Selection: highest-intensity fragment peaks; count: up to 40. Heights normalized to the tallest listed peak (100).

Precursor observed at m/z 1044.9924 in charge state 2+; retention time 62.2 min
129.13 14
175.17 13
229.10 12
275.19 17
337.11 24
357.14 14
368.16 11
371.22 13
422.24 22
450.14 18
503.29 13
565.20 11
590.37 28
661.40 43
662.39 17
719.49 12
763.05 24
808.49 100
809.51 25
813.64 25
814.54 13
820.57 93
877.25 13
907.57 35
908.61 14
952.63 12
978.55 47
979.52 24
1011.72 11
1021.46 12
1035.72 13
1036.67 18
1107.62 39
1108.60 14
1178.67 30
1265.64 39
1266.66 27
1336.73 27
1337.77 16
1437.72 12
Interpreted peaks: y2 at 275.19, y4 at 503.29, y5 at 590.37, y6 at 661.40, y7 at 808.49, y8 at 907.57, y9 at 978.55, y10 at 1107.62, y11 at 1178.67, y12 at 1265.64, y13 at 1336.73, y14 at 1437.72, y14²⁺ at 719.49, y15²⁺ at 763.05, y16²⁺ at 820.57, y17²⁺ at 877.25, y18²⁺ at 952.63, b3 at 337.11, b4 at 450.14, b5 at 565.20, y1-H2O at 129.13, a4 at 422.24, y6 isotope at 662.39, y7 isotope at 809.51, y8 isotope at 908.61, y9 isotope at 979.52, y10 isotope at 1108.60, y12 isotope at 1266.66, y13 isotope at 1337.77
Candidate: ANC[+47.9847]IDSTASAEAVFASEVKK, 90%
Molecular formula: C86H141N23O35S | Intensity explained: 84% | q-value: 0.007 | Organism: Mus musculus | Residues whose order the peaks leave open: A1-N2, E17-V18

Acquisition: Organism of origin: Mus musculus. Conditions of this sample: strain: TX1072 female embryonic stem cell line or derived clone; material: embryonic stem cell nuclear extract; extract: anti-FLAG immunoprecipitation, on-bead digest. Protease for the digest: trypsin. Spectra from Orbitrap Fusion, fragmentation method HCD. MS2 resolution: low (0.5 m/z tolerance).